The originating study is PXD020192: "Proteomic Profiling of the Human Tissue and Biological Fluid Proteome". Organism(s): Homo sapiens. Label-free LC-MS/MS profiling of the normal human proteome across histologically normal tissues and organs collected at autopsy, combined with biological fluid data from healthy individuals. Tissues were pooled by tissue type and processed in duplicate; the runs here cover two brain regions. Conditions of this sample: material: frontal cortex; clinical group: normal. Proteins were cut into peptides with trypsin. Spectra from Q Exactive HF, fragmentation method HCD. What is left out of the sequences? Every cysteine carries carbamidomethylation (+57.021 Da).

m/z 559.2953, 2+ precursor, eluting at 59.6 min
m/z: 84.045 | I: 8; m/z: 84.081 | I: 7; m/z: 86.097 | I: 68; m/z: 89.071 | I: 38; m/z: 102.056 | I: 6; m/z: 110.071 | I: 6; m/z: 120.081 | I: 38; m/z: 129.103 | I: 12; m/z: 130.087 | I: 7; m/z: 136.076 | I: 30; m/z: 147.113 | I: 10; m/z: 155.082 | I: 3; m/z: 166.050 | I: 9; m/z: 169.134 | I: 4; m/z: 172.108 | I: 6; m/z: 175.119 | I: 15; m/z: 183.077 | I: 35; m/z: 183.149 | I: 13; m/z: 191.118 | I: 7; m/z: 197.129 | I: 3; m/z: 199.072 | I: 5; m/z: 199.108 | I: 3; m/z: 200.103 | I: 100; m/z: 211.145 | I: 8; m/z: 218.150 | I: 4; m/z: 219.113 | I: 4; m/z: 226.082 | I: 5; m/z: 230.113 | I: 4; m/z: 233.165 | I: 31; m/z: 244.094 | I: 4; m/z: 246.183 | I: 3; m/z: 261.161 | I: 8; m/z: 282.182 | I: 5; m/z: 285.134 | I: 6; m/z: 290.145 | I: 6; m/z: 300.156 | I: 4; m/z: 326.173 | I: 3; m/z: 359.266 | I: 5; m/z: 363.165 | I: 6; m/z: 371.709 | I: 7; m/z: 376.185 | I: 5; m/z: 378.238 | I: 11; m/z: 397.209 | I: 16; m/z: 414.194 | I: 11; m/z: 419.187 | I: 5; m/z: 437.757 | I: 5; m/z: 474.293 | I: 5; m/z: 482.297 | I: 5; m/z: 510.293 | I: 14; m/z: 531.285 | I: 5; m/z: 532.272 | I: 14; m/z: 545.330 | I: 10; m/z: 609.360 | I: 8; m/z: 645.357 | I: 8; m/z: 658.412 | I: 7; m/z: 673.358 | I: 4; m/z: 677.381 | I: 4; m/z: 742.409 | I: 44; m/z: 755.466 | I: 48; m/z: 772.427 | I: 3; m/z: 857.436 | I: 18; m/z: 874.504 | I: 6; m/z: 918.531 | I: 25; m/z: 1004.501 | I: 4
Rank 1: LFDPIIEDR
Est. probability: 99%
Molecular formula: C51H80N12O16
Calculated mass: 1116.5815 Da
Intensity explained: 35%
Backbone bonds with an ion: 8 of 8
Protein's organism: Homo sapiens
Neutral mass: 1116.576 Da
Termini: one end was not made by the enzyme
Peak identities: 175.119 (y1); 290.145 (y2); 419.187 (y3); 532.272 (y4); 645.357 (y5); 742.409 (y6); 371.709 (y6 2+); 857.436 (y7); 1004.501 (y8); 261.161 (b2); 376.185 (b3); 233.165 (a2); 326.173 (internal-DPI); 84.045 (immonium E-H2O); 86.097 (immonium L/I); 102.056 (immonium E); 120.081 (immonium F)